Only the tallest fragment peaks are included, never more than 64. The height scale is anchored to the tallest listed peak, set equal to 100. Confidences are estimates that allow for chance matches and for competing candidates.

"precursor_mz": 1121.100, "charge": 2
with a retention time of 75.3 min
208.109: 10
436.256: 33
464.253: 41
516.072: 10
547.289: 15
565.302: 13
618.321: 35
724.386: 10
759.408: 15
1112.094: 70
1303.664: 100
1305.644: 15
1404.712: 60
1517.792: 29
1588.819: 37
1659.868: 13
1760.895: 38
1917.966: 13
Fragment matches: [(1303.664, "y11"), (1112.094, "parent-H2O^2+"), (1404.712, "y12"), (464.253, "b5-NH3"), (1760.895, "y16"), (1588.819, "y14"), (1517.792, "y13"), (759.408, "y7"), (565.302, "b6-NH3"), (1659.868, "y15"), (724.386, "b8"), (208.109, "b2-H2O")]
Shortlist:
  QPVGVTAAITPWNFPAAMITR, 90%
Modified residues: none
Monoisotopic mass: 2240.1776 Da
Explained intensity: 78%
Bond coverage: 7 of 20
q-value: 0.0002
Protein: GabD, succinate-semialdehyde dehydrogenase (gabD, Q57BN6)
Measured neutral mass: 2240.185 Da

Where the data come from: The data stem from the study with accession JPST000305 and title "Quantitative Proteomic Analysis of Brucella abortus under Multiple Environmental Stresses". The sample analysed here came from Brucella abortus. Sample conditions: strain: 104-M; material: cells. Proteolysis: trypsin. Instrument: Q Exactive.